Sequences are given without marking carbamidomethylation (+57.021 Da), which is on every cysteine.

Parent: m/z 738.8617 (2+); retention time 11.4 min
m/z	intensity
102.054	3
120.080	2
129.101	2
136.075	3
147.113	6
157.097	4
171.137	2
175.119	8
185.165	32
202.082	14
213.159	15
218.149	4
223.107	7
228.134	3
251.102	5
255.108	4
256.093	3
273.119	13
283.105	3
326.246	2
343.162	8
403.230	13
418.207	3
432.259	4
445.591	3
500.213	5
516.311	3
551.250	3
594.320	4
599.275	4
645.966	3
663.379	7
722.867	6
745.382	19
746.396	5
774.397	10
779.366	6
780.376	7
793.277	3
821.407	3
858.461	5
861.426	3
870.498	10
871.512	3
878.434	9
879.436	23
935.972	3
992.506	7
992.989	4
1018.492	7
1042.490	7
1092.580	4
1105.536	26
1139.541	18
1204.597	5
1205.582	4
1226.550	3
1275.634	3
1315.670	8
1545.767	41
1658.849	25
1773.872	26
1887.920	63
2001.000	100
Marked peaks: 147.11 is y1 +K | 432.26 is y3 +WV | 745.38 is y6 +PTD | 858.46 is y7 +I | 1018.49 is y8 +C | 1105.54 is y9 +S | 1204.60 is y10 +V | 1275.63 is y11 +A | 202.08 is b2 +NS | 273.12 is b3 +A | 129.10 is y1-18 | 255.11 is b3-18 | 256.09 is b3-17
Assignment: NSAVSCIPTDWVK
How sure: 0.99
Mods: only the fixed ones
Chemical formula: C64H101N17O21S
Calculated mass: 1475.7079 Da
Precursor mass error: +0.7 ppm
Intensity explained: 17%
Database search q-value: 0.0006

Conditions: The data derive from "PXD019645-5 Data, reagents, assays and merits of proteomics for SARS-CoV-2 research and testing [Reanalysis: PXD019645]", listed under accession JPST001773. The protease here was trypsin. Run on Orbitrap Fusion Lumos.